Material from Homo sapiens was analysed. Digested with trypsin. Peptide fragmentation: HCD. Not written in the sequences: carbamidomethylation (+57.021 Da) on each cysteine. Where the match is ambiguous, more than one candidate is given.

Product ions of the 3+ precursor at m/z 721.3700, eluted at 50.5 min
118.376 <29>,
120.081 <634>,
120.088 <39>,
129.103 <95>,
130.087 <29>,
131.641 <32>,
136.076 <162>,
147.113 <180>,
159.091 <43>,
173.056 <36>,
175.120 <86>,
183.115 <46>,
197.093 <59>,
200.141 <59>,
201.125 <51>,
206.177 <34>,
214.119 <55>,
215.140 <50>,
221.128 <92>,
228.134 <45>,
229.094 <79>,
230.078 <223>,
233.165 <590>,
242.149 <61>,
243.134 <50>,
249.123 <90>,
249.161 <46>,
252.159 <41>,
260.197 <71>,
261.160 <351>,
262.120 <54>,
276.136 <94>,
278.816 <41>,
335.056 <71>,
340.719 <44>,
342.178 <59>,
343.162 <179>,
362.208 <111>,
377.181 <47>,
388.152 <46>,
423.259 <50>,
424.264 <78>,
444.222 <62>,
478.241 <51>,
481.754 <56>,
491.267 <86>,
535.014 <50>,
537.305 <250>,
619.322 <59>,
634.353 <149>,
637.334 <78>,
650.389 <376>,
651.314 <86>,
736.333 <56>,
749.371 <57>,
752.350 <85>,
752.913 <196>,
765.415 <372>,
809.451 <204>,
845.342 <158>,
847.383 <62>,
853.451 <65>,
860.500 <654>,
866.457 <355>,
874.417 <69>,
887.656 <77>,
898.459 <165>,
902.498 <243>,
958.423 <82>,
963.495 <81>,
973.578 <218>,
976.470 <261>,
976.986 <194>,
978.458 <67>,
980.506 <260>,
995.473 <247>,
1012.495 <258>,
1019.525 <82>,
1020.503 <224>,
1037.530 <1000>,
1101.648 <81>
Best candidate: LFTFQFNNLGNTDINYIK (confident, 99%)
Calculated mass: 2161.0844 Da
Source protein: Ubiquitin carboxyl-terminal hydrolase 15 (USP15, Q9Y4E8)
Taxon: Homo sapiens
Observed mass: 2161.088 Da
Order not fixed by the main ion series: L1-F2, F4-Q5, F6-N7
Fragment ions:
m/z 147.113: y1
m/z 260.197: y2
m/z 423.259: y3
m/z 537.305: y4
m/z 650.389: y5
m/z 765.415: y6
m/z 866.457: y7
m/z 980.506: y8
m/z 1037.530: y9
m/z 261.160: b2
m/z 362.208: b3
m/z 637.334: b5
m/z 898.459: b7
m/z 1012.495: b8
m/z 129.103: y1-H2O
m/z 130.087: y1-NH3
m/z 963.495: y8-NH3
m/z 481.754: y8-H2O²⁺
m/z 1019.525: y9-H2O
m/z 1020.503: y9-NH3
m/z 491.267: b4-H2O
m/z 619.322: b5-H2O
m/z 995.473: b8-NH3
m/z 233.165: a2
m/z 200.141: NL-CO internal
m/z 221.128: FT-CO internal
m/z 228.134: NL internal
m/z 229.094: NN internal
m/z 249.123: FT internal
m/z 262.120: FN internal
m/z 276.136: FQ internal
m/z 342.178: NNL internal
m/z 343.162: DIN internal
m/z 377.181: TFQ internal
m/z 120.081: immonium F
m/z 136.076: immonium Y